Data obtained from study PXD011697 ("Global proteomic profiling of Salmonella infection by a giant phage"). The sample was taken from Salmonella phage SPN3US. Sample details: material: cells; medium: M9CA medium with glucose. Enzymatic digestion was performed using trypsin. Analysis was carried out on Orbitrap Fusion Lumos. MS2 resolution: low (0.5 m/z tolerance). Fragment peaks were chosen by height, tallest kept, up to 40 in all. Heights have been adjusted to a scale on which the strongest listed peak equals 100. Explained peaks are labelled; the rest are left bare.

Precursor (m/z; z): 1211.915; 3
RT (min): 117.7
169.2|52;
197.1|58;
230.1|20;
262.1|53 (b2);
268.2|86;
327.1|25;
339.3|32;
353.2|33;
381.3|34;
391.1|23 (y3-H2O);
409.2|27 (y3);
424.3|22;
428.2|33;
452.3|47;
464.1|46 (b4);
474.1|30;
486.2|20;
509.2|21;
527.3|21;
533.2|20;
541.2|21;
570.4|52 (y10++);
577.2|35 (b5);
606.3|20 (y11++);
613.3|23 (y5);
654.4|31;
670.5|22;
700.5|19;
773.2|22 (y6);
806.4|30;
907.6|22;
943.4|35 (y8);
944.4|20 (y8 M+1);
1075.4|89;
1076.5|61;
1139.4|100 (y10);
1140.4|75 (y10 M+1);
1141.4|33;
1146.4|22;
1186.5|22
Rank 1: NM[+15.9949]SDLSLETTLFNETLSMPVALAPVGLC[+57.0215]GM[+15.9949]YAR
Assignment confidence: 0.90
Modified residues: oxidation on M2, carbamidomethylation on C28 and oxidation on M30; Elemental formula: C156H253N39O52S4; Share of listed intensity explained: 36%; Cleavages seen: 9 of 32; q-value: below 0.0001